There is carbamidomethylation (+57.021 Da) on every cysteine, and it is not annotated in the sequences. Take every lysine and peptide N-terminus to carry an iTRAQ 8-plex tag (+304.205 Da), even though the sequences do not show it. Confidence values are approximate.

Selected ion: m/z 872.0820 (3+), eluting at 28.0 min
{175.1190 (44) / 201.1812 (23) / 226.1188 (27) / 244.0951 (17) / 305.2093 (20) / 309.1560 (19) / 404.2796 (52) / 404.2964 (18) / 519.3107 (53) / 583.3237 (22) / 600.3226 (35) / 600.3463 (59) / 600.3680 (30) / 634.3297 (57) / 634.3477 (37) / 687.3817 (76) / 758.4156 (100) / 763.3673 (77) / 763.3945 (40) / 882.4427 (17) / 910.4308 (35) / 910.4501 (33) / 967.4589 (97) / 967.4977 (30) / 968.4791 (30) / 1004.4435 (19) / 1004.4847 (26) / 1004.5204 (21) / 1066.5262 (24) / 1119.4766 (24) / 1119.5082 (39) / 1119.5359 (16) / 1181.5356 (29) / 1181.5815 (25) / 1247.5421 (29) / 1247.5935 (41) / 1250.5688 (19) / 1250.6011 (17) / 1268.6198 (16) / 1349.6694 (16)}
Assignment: VDDEFGVDSVQDMDASPQTVR, probability 0.99
Calculated mass: 2613.2171 Da; Mass error: +2.7 ppm; Explained intensity: 62%; Residues whose order the peaks leave open: V10-Q11, M13-D14, P17-V20
Peaks accounted for:
y1: 175.12
PQ internal: 226.12
QD internal: 244.10
b1: 404.28
b2: 519.31
y5-NH3: 583.32
y5: 600.35
b3: 634.33
y6: 687.38
y7: 758.42
b4: 763.37
b5: 910.45
b6: 967.46
y9: 1004.48
b7: 1066.53
y10: 1119.51
b8: 1181.58
b9-H2O: 1250.57
b9: 1268.62
b10-H2O: 1349.67

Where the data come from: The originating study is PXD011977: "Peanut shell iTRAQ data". The biological source of the sample is Arachis hypogaea. Experimental condition: run type: fraction series; material: shell; extract: high-pH reversed-phase peptide fraction; itraq channels: mixed treatment conditions. The digestion used trypsin. Run on TripleTOF 5600.